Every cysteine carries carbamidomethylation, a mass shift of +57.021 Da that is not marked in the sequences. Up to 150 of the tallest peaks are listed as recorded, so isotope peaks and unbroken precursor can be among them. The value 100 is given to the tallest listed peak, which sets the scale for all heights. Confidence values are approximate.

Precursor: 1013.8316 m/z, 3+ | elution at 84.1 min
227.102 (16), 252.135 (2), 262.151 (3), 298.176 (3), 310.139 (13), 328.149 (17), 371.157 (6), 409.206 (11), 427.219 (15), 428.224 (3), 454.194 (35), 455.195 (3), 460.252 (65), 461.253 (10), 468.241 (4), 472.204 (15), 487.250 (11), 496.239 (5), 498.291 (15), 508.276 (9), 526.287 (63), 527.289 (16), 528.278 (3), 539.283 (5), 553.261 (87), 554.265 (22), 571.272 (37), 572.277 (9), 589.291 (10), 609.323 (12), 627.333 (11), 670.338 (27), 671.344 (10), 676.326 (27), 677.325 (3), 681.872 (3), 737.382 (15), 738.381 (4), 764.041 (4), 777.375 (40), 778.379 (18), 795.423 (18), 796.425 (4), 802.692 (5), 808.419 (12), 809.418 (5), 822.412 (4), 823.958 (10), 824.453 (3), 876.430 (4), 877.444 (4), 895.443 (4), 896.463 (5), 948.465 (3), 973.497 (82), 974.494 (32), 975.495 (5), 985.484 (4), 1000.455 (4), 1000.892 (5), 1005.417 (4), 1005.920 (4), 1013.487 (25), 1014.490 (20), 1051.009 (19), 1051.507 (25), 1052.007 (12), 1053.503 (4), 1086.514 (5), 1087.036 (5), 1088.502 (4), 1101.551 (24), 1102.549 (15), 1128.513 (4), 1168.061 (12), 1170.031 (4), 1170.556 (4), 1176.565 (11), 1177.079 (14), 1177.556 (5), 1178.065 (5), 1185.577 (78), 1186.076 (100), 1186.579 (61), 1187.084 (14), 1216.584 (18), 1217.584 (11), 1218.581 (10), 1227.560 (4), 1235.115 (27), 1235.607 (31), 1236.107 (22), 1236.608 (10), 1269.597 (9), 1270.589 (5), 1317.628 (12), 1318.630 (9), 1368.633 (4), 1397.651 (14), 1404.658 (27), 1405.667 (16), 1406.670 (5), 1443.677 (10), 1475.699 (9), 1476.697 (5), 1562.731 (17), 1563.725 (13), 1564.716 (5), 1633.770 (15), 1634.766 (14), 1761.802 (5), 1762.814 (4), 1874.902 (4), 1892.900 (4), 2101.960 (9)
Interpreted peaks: 262.151: y2, 460.252: y4, 589.291: y5, 676.326: y6, 777.375: y7, 973.497: y9, 487.250: y9++, 1101.551: y10, 1216.584: y11, 1317.628: y12, 1404.658: y13, 1475.699: y14, 1562.731: y15, 1633.770: y16, 1874.902: y18, 1051.009: y20++, 1086.514: y21++, 1185.577: y23++, 1235.115: y24++, 371.157: b3, 472.204: b4, 571.272: b5, 670.338: b6, 1176.565: y23-H2O++, 454.194: b4-H2O, 553.261: b5-H2O, 227.102: int PE, 298.176: int VPT, 310.139: int PET-H2O, 328.149: int PET, 427.219: int PETV, 496.239: int PTAPE, 526.287: int PETVV, 539.283: int PELQA, 609.323: int PTAPEL, 428.224: int PETV isotope, 455.195: b4-H2O isotope, 461.253: y4 isotope, 527.289: int PETVV isotope, 554.265: b5-H2O isotope, 572.277: b5 isotope, 671.344: b6 isotope, 677.325: y6 isotope, 778.379: y7 isotope, 974.494: y9 isotope, 975.495: y9 2nd isotope, 1051.507: y20++ isotope, 1052.007: y20++ 2nd isotope, 1102.549: y10 isotope, 1186.076: y23++ isotope, 1186.579: y23++ 2nd isotope, 1187.084: y23++ 3rd isotope, 1217.584: y11 isotope, 1218.581: y11 2nd isotope, 1235.607: y24++ isotope, 1236.107: y24++ 2nd isotope, 1236.608: y24++ 3rd isotope, 1318.630: y12 isotope, 1405.667: y13 isotope, 1406.670: y13 2nd isotope, 1476.697: y14 isotope, 1563.725: y15 isotope, 1564.716: y15 2nd isotope, 1634.766: y16 isotope
Best hit: (+43.01)-TPETVVPTAPELQASASTDQPVTSEPTSR
Assignment confidence: 99%
Modified residues: carbamylation on the N-terminus | Precursor error: +1.6 ppm | Protein match: Mediator of DNA damage checkpoint protein 1 (MDC1, Q14676) | Residues: 1485-1513 | Protein's organism: Homo sapiens | Neutral mass: 3038.473 Da | Order not fixed by the main ion series: T1-E3, P7-T8, P10-E11, L12-Q13, P21-V22, P26-T27, S28-R29

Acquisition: Sample from Homo sapiens. The sample: strain: U2OS; treatment: hydroxyurea; time: 24 h; extract: His10-SUMO-2 conjugate purification (denaturing). Cleaved with trypsin. Fragmentation | HCD.